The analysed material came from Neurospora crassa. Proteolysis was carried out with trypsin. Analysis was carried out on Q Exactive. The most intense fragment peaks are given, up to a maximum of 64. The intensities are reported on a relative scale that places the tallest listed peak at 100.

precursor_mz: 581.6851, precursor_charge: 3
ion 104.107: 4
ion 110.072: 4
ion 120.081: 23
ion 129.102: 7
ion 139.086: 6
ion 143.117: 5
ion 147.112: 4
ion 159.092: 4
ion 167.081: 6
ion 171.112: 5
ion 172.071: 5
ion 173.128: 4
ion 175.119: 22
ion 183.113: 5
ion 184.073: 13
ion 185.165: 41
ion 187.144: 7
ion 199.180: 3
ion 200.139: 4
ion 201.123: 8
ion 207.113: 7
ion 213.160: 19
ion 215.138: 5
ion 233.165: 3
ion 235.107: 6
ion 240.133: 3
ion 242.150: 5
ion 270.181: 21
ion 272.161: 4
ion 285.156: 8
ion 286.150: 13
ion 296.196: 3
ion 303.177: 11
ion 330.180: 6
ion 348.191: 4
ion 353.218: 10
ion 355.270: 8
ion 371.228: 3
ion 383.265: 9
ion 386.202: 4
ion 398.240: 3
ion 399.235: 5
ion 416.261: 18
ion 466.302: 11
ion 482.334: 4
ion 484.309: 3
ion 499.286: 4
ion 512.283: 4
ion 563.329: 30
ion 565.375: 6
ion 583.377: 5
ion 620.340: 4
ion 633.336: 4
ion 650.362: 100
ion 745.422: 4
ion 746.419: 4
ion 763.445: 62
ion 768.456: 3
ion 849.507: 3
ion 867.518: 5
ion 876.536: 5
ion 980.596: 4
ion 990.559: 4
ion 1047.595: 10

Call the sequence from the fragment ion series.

A precursor at m/z 581.6851 with charge 3+ means a neutral mass of 1742.033 Da.

The y ions, taken from the C-terminus, build up from water plus a proton (19.018):
y1 175.119: +156.101 = R
y2 303.177: +128.058 = Q
y3 416.261: +113.084 = L/I
y4 563.329: +147.068 = F
y5 650.362: +87.033 = S
y6 763.445: +113.083 = L/I
y7 876.536: +113.091 = L/I
y9 1047.595: +171.059 = a gap that could be G + N
Spacing between the final y ion and MH+: 695.45 = a gap (residues unknown)

b ladder from the N-terminus, baseline proton = 1.007:
b2 213.160: +212.153 = a gap that could be L/I + V
b3 270.181: +57.021 = G
b4 383.265: +113.084 = L/I
b5 482.334: +99.069 = V
b6 583.377: +101.043 = T

Given the precursor mass, the b ion at 583.377 and the y ion at 1047.595 break bonds that are 113.08 apart: L/I

These singly charged ions give only part of the sequence: {212.153}GLVTL{171.059}LLSFLQR. Any L could be I.

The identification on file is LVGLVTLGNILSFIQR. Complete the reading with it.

212.153 = LV (calculated 212.152)
171.059 = GN (calculated 171.064)
Calculated mass 1742.045 Da; observed 1742.033 Da.

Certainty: 90%
What each peak is: {"y5+": 650.362, "y6+": 763.445, "a2+": 185.165, "y4+": 563.329, "Imm-F": 120.081, "y1+": 175.119, "b3+": 270.181, "b2+": 213.160, "y3+": 416.261, "y2-NH3+": 286.150, "y2+": 303.177, "y9+": 1047.595, "b4+": 383.265, "a4+": 355.270, "internal LGN": 285.156, "internal VT": 201.123, "internal TL-CO": 187.144, "internal SF-CO": 207.113, "b6-H2O+": 565.375, "internal SF": 235.107, "internal LSF-H2O": 330.180, "y7+": 876.536, "internal GN": 172.071, "y3-NH3+": 399.235, "internal TL": 215.138, "internal VT-H2O": 183.113, "internal GL": 171.112, "b6+": 583.377, "internal GL-CO": 143.117, "internal IQ": 242.150, "internal TLGN": 386.202, "internal LSF": 348.191, "y6-NH3+": 746.419, "internal VT-CO": 173.128, "internal TLG": 272.161, "y5-NH3+": 633.336, "b5+": 482.334, "internal GLVT": 371.228, "internal LGNI": 398.240}